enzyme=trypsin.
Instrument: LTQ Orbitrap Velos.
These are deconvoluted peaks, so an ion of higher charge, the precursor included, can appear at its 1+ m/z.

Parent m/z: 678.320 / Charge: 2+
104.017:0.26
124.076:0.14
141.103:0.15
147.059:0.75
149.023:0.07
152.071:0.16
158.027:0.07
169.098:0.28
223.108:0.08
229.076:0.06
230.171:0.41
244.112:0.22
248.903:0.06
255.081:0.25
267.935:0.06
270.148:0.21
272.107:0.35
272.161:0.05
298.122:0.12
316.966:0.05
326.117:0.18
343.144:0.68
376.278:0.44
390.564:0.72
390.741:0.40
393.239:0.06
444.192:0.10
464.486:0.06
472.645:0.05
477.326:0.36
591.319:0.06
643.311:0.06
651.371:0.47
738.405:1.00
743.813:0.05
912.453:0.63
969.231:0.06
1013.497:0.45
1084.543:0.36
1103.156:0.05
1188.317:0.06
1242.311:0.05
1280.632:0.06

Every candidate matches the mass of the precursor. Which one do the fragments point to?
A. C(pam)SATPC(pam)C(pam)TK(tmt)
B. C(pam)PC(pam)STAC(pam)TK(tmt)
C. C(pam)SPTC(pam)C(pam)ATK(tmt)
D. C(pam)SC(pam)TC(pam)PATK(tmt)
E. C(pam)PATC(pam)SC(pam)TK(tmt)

The answer is E, C(pam)PATC(pam)SC(pam)TK(tmt). Compare the matched b and y ions: 3 for A, 5 for B, 2 for C, 2 for D and 10 for E.

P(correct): 0.99
Peak assignments: 376.278 y1; 477.326 y2; 651.371 y3; 738.405 y4; 912.453 y5; 1013.497 y6; 1084.543 y7; 272.107 b2; 343.144 b3; 444.192 b4; 147.059 a1; 244.112 a2; 141.103 internal-PA-CO; 169.098 internal-PA; 270.148 internal-PAT; 230.171 cleaved tag